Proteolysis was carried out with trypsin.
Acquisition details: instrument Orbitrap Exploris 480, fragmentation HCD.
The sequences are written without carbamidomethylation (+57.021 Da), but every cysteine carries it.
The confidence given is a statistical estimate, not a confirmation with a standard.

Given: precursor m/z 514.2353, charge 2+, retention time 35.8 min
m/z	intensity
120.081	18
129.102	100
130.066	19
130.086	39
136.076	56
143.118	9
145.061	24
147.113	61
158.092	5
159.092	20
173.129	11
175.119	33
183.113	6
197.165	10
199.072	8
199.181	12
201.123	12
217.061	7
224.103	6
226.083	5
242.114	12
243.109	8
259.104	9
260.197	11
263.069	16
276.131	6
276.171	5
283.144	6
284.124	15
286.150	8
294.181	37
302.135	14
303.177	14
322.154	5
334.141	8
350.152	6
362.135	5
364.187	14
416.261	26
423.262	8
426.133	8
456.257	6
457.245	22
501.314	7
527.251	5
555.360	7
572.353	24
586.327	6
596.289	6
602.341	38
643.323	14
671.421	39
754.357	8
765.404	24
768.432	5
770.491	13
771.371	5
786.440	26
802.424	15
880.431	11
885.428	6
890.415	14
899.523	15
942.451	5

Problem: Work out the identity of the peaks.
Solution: 175.119 -> y1 +R; 303.177 -> y2 +Q; 416.261 -> y3 +I; 602.341 -> y4 +W; 765.404 -> y5 +Y; 880.431 -> y6 +D; 263.069 -> b2 +M(+15.99)D; 426.133 -> b3 +Y; 158.092 -> y1-NH3; 286.150 -> y2-NH3; 199.072 -> b2-CH4SO; 362.135 -> b3-CH4SO; 136.076 -> imm Y; 159.092 -> imm W

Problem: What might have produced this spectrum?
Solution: M(+15.99)DYWIQR (confidence 99%)
Likely also present: KLSLYYLK/2 at m/z 514.31, with 147.113 -> y1; 260.197 -> y2; 423.262 -> y3; 586.327 -> y4; 768.432 -> b6; 786.440 -> y6; 899.523 -> y7